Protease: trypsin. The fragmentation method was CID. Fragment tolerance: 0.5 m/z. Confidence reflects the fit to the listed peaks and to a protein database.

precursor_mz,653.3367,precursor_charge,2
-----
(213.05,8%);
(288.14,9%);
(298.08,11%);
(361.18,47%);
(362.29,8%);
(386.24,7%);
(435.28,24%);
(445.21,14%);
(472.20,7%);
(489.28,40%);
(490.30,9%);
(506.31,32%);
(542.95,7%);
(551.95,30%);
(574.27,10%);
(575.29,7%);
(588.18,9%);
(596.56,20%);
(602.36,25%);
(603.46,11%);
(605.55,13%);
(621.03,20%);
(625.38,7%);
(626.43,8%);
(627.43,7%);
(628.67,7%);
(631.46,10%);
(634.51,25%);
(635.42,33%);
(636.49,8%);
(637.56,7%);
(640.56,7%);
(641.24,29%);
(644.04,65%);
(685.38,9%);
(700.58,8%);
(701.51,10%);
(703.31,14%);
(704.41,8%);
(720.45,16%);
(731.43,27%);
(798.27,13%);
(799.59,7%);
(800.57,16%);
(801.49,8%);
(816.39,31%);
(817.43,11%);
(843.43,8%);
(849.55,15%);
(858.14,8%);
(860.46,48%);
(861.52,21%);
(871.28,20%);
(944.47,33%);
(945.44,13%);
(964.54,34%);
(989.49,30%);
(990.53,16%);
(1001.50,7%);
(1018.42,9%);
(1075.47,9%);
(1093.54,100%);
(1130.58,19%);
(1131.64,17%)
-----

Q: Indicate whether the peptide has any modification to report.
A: No, nothing to report.

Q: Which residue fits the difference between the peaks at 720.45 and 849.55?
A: It works out to 129.10, which fits glutamate (E) (residue mass 129.04).

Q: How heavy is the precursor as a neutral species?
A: First m/z − 1.00728, then × 2: 1304.659 Da.

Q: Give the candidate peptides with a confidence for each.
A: IVEDEDVAFIR
Chance of being right: 99%
Alternative assignments: n/a

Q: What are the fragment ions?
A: y2 = 288.14, y3 = 435.28, y4 = 506.31, y6 = 720.45, y6++ = 361.18, y7 = 849.55, y8 = 964.54, y9 = 1093.54, b2 = 213.05, b8 = 871.28, b9 = 1018.42, y4-NH3 = 489.28, b9-NH3 = 1001.50, a8 = 843.43, p-H2O++ = 644.04, y4-NH3 isotope = 490.30

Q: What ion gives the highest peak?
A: What appears at m/z 1093.54 is y9, namely the last 9 residues (EDEDVAFIR), charge 1+.

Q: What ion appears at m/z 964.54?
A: The signal at m/z 964.54 is annotated y8: the last 8 residues (DEDVAFIR), charge 1+.

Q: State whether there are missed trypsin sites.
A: No, none.

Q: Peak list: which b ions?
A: b2, b8 and b9.